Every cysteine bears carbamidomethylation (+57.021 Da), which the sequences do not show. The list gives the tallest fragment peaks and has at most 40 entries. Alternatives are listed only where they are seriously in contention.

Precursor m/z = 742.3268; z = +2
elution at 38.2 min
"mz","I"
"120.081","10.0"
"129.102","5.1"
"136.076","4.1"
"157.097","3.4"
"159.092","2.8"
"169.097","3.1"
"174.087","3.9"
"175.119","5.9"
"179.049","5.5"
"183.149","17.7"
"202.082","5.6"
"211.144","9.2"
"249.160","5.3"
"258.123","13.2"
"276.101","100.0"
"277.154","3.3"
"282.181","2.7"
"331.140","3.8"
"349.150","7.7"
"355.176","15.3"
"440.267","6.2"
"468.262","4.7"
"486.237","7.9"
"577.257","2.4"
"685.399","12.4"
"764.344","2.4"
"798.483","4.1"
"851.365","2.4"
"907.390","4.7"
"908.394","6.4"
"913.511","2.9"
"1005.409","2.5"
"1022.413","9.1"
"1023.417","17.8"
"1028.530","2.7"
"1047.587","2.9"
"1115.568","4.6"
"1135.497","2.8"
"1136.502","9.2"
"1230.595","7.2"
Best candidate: NSFLN[Deamidated]GSWGSEER
Certainty: 0.98
Modified residues: deamidation on N5; Chemical formula: C63H90N18O24; Error: +1.0 ppm; Intensity explained: 17%; Bonds covered: 6 of 12; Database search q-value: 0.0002; Residues the ladder does not order: N1-S2, G6-W8, G9-E12
Peak assignments: 120.08 F immonium, 159.09 W immonium, 174.09 a2, 175.12 y1, 202.08 b2, 331.14 b3-H2O, 349.15 b3, 577.26 b5, 907.39 b8, 1022.41 y9, 1135.50 y10

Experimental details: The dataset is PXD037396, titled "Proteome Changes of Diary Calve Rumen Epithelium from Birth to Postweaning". Organism of origin: Bos taurus. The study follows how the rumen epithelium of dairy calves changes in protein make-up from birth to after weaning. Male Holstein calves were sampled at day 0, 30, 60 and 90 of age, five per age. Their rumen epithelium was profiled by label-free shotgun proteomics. Recorded for this sample: strain: Holstein; material: rumen epithelium. Proteolysis: trypsin. The measurements used Q Exactive HF as the mass spectrometer and HCD for fragmentation.